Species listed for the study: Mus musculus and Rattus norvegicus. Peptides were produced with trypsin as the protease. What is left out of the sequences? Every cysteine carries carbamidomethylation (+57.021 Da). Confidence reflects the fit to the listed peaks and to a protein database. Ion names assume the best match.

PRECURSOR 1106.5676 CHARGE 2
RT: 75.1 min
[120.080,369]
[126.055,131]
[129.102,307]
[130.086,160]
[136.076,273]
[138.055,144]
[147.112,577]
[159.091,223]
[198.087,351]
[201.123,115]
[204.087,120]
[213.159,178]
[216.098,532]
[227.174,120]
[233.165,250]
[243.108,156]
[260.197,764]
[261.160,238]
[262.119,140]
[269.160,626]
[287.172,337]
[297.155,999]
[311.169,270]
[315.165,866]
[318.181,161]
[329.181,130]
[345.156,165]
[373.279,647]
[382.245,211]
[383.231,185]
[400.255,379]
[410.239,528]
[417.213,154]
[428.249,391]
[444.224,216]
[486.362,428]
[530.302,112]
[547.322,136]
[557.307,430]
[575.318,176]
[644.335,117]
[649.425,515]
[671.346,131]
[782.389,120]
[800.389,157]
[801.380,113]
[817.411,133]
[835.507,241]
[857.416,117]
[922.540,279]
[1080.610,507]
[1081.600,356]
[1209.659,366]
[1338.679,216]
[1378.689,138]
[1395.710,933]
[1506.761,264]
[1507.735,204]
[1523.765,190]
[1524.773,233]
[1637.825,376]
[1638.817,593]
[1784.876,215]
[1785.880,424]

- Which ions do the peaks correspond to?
  120.08 -> imm. F, 129.10 -> y1-H2O, 130.09 -> y1-NH3, 136.08 -> imm. Y, 147.11 -> y1, 159.09 -> imm. W, 198.09 -> b3-H2O, 201.12 -> internal TV, 213.16 -> internal VL, 216.10 -> b3, 227.17 -> internal II, 233.17 -> internal LF-CO, 243.11 -> internal NQ, 260.20 -> y2, 261.16 -> internal LF, 262.12 -> internal FN, 287.17 -> a4, 297.16 -> b4-H2O, 315.17 -> b4, 373.28 -> y3, 400.26 -> a5, 410.24 -> b5-H2O, 428.25 -> b5, 486.36 -> y4, 547.32 -> a6, 557.31 -> b6-H2O, 575.32 -> b6, 649.43 -> y5, 671.35 -> b7-H2O, 800.39 -> b8-NH3, 801.38 -> b8-NH3 iso1, 817.41 -> b8, 835.51 -> y6, 857.42 -> b9-NH3, 922.54 -> y7, 1080.61 -> y9, 1081.60 -> y9 iso1, 1209.66 -> y10, 1338.68 -> y11, 1378.69 -> y12-NH3, 1395.71 -> y12, 1506.76 -> y13-NH3, 1523.77 -> y13, 1524.77 -> y13 iso1, 1637.83 -> y14, 1638.82 -> y14 iso1, 1784.88 -> y15, 1785.88 -> y15 iso1

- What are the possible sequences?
  1. GGTVLFNQGEEGTSWYIILK, 99%